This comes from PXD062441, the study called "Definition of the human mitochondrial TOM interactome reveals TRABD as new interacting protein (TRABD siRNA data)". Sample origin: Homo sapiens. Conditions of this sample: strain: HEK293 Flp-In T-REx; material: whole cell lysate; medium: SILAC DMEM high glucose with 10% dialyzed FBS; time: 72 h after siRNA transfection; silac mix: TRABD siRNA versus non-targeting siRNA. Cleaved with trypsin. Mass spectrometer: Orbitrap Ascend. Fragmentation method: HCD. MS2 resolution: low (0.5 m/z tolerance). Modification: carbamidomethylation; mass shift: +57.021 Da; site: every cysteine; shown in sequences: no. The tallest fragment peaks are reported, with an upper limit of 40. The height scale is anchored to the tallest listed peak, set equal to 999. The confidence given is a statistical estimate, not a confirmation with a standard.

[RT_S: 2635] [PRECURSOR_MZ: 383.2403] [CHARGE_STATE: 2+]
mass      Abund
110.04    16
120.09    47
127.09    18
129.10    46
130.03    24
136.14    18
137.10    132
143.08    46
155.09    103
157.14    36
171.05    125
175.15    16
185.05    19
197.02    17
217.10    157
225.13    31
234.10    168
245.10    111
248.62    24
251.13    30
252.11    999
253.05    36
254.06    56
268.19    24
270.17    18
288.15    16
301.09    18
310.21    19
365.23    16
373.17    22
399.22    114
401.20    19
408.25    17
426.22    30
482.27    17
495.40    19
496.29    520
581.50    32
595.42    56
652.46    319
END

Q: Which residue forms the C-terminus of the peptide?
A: K, that is, lysine.

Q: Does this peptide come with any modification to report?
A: The answer is yes: a heavy SILAC label on K7.

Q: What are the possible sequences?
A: IGVPFPK[Label:13C(6)15N(2)] (99%)

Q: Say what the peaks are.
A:
120.09,imm F
137.10,y1-H2O+
143.08,a2+
155.09,y1+
171.05,b2+
234.10,y2-H2O+
248.62,y4++
252.11,y2+
399.22,y3+
496.29,y4+
595.42,y5+
652.46,y6+

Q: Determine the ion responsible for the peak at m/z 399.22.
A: What appears at m/z 399.22 is y3+, namely the last 3 residues (FPK), charge 1+.